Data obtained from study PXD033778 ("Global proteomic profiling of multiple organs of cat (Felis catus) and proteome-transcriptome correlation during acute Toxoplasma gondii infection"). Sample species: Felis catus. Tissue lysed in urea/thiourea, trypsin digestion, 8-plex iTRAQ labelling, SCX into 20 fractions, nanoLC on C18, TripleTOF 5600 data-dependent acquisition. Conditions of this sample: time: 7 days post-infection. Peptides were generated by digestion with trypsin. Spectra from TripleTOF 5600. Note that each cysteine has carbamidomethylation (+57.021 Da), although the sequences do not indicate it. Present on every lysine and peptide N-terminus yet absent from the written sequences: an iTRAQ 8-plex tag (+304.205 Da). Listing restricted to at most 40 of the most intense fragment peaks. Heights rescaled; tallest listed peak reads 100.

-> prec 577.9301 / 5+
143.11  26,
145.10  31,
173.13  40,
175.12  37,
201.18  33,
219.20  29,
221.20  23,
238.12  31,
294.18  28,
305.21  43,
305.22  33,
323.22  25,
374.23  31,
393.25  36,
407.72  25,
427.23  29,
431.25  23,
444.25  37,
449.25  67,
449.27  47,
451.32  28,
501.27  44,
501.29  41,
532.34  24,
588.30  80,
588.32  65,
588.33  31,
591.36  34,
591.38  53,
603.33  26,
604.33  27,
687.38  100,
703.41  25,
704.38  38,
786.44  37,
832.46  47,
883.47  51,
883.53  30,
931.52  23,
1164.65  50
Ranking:
1) SGPGTQVTVSAKPSPPVVSGPTAR (confidence 99%)
Mass error: -3.1 ppm
Precursor neutral mass: 2884.614 Da
Annotation:
  175.12 y1
  444.25 y4
  501.29 y5
  588.30 y6
  687.38 y7
  786.44 y8
  1164.65 y12
  449.27 b2
  603.33 b4
  704.38 b5
  832.46 b6
  931.52 b7
  427.23 y4-17
  431.25 b2-18
  294.18 int. PPV
  393.25 int. PPVV
  591.38 int. SAK